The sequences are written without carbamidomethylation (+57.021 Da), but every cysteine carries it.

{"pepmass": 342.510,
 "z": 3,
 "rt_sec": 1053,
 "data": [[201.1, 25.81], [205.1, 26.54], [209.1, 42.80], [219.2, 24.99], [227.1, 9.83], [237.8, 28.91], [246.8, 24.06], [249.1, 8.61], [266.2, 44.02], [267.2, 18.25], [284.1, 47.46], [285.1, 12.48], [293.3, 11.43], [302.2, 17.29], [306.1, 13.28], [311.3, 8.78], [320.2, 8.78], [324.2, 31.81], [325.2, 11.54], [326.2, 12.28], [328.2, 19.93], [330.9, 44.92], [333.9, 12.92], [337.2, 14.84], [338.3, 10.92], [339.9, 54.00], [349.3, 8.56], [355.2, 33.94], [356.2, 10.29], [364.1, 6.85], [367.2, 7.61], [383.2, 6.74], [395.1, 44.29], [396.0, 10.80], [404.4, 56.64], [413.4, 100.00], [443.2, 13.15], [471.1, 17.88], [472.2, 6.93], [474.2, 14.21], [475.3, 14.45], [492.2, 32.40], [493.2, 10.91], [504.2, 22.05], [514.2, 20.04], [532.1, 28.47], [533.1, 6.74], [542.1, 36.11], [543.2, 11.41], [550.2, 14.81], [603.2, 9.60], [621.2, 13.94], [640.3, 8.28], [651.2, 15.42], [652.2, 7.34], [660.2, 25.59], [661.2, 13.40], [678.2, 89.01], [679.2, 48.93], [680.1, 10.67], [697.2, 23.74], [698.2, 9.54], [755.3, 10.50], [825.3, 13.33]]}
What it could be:
1. TVFGEHAHK - very high, 99%
Chemical formula: C46H68N14O13
Monoisotopic mass: 1024.5090 Da
Share of listed intensity explained: 40%
Cleavages seen: 6 of 8
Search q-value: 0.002
Protein's organism: Bacillus subtilis
Observed mass: 1024.508 Da
Labelled peaks:
y2	284.1
y3	355.2
y4	492.2
y4++	246.8
y5++	311.3
y6	678.2
y6++	339.9
y7	825.3
y7++	413.4
b2	201.1
y2-H2O	266.2
y3-H2O	337.2
a3	320.2
y3 M+1	356.2
y4 M+1	493.2
y6 M+1	679.2

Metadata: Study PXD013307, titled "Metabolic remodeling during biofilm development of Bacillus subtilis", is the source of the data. The sample derives from Bacillus subtilis subsp. subtilis NCIB 3610 = ATCC 6051 = DSM 10. Experimental condition: strain: NCIB 3610; material: pellicle biofilm cells; time: 28 h. Digestion was done with trypsin. Peptide fragmentation: HCD. Fragment tolerance: 0.5 m/z.